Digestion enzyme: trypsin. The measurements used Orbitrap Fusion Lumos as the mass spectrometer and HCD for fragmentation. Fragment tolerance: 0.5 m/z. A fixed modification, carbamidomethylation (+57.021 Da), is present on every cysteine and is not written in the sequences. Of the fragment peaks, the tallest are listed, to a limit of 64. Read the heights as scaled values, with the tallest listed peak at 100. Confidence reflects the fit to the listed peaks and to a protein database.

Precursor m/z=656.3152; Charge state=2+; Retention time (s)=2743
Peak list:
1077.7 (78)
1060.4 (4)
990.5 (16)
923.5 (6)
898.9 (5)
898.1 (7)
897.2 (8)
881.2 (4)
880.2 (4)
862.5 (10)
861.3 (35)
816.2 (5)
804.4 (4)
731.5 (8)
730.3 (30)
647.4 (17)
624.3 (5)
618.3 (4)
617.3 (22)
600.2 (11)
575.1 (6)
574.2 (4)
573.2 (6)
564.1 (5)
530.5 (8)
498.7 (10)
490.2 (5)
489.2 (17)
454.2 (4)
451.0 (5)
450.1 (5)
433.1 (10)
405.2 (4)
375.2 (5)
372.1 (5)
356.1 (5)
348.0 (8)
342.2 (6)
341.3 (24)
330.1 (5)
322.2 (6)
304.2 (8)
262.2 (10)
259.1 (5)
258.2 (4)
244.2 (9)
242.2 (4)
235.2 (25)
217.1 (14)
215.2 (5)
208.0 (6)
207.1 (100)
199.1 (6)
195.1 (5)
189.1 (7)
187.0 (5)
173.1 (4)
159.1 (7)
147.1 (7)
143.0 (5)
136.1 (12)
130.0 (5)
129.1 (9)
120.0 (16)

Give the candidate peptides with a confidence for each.
  SFSEMLQNLDK: 99%

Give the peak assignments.
F immonium 120.0 | y1-H2O 129.1 | y1 147.1 | a2 207.1 | b2-H2O 217.1 | b2 235.2 | y2-H2O 244.2 | y2 262.2 | b3-H2O 304.2 | b3 322.2 | y3 375.2 | b4-H2O 433.1 | b4 451.0 | y4 489.2 | y4+i 490.2 | y9-H2O^2 530.5 | b5-H2O 564.1 | y5-NH3 600.2 | y5 617.3 | y5+i 618.3 | p-H2O^2 647.4 | y6 730.3 | y6+i 731.5 | y7 861.3 | y7+i 862.5 | y8 990.5 | y9 1077.7

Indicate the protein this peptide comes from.
Centlein (CNTLN, Q9NXG0, Homo sapiens), residues 1166 to 1176.

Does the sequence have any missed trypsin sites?
None were missed.

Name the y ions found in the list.
y1, y2, y3, y4, y5, y6, y7, y8 and y9.